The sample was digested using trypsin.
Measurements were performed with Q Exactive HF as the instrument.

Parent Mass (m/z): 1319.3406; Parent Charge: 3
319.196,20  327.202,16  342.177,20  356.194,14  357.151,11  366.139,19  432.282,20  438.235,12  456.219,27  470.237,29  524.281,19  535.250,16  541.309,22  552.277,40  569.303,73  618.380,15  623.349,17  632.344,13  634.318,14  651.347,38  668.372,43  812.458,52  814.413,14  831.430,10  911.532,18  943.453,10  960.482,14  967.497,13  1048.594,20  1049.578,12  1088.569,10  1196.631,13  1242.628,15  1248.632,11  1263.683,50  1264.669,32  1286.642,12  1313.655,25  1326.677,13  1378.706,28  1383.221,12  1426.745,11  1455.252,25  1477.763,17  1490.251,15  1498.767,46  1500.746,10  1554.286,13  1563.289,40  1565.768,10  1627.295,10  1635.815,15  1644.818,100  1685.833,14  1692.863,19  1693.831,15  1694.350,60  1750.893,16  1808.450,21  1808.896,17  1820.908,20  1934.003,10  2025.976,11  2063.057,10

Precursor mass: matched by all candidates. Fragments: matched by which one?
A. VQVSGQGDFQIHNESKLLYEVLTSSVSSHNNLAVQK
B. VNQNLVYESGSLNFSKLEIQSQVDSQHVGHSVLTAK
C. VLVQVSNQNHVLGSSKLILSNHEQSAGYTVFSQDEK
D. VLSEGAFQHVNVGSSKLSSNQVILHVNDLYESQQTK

B, that is, VNQNLVYESGSLNFSKLEIQSQVDSQHVGHSVLTAK. Matching b and y ions: 2 for A, 32 for B, 0 for C and 0 for D.

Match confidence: 99%
Peak annotations: 319.20 -> y3, 432.28 -> y4, 618.38 -> y6, 812.46 -> y8, 911.53 -> y9, 1048.59 -> y10, 1263.68 -> y12, 632.34 -> y12²⁺, 1378.71 -> y13, 1477.76 -> y14, 1692.86 -> y16, 1820.91 -> y17, 1934.00 -> y18, 967.50 -> y18²⁺, 2063.06 -> y19, 1088.57 -> y20²⁺, 1326.68 -> y24²⁺, 1383.22 -> y25²⁺, 1426.75 -> y26²⁺, 1455.25 -> y27²⁺, 1498.77 -> y28²⁺, 1563.29 -> y29²⁺, 1644.82 -> y30²⁺, 1694.35 -> y31²⁺, 1750.89 -> y32²⁺, 342.18 -> b3, 456.22 -> b4, 569.30 -> b5, 668.37 -> b6, 831.43 -> b7, 960.48 -> b8, 1565.77 -> b14, 623.35 -> y12-H2O²⁺, 1490.25 -> y28-NH3²⁺, 1554.29 -> y29-H2O²⁺, 1635.82 -> y30-H2O²⁺, 1685.83 -> y31-NH3²⁺, 552.28 -> b5-NH3, 651.35 -> b6-NH3, 814.41 -> b7-NH3, 943.45 -> b8-NH3, 1286.64 -> b12-H2O, 541.31 -> a5, 1313.66 -> p-NH3³⁺, 327.20 -> int(NLV), 356.19 -> int(QNL), 357.15 -> int(NQN), 470.24 -> int(NQNL)